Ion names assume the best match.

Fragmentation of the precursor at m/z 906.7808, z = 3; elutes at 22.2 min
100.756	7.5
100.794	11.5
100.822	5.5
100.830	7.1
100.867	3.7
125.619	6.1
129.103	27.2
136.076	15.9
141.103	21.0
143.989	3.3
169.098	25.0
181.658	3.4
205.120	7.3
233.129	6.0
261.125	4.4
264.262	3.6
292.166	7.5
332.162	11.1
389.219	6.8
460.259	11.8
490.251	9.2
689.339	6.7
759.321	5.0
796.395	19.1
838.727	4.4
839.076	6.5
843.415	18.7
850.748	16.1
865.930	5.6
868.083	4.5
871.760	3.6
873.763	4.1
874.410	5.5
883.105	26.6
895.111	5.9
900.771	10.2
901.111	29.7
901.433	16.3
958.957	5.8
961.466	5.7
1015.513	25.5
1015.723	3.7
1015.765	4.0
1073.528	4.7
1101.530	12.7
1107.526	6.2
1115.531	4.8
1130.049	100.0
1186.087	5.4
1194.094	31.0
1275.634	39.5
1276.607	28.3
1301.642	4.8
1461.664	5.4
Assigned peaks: y2 +SV = 205.12, y5 +PST = 490.25, y9 = 961.47, y15 = 1461.66, y17 2+ +LR = 865.93, y18 2+ +W = 958.96, y19 2+ +L = 1015.51, y21 2+ +GD = 1101.53, y22 2+ +G = 1130.05, y23 2+ +K = 1194.09, y23 3+ = 796.40, y24 2+ +Y = 1275.63, y24 3+ = 850.75, y25 3+ +P = 883.11, b2 +AP = 169.10, b3 +Y = 332.16, b4 +K = 460.26, b7 +GGD = 689.34, a2 = 141.10, precursor-H2O 3+ = 900.77, precursor-NH3 3+ = 901.11, PY-CO internal = 233.13, PY internal = 261.13, YK internal = 292.17, PYK internal = 389.22, imm(Y) = 136.08
Peptide: APYKGGDLWLRPGSGSDRDEAPSTSV
Est. probability: 90%
Theoretical neutral mass: 2717.3045 Da
Precursor error: +5.9 ppm
Cleavages seen: 12 of 25
Source protein: Multimeric flavodoxin WrbA (DEACI_2590, A0A8S0W8M1)
Position in protein: 266-291

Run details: This sample is of Acididesulfobacillus acetoxydans origin. Sample details: strain: DSM 29876; material: cells; medium: anoxic basal medium with glycerol and yeast extract; time: mid-exponential phase; treatment: nitrate as electron acceptor (20 mM nitrate). Proteolytic enzyme: trypsin. Spectra from Orbitrap Exploris 480, fragmentation method HCD.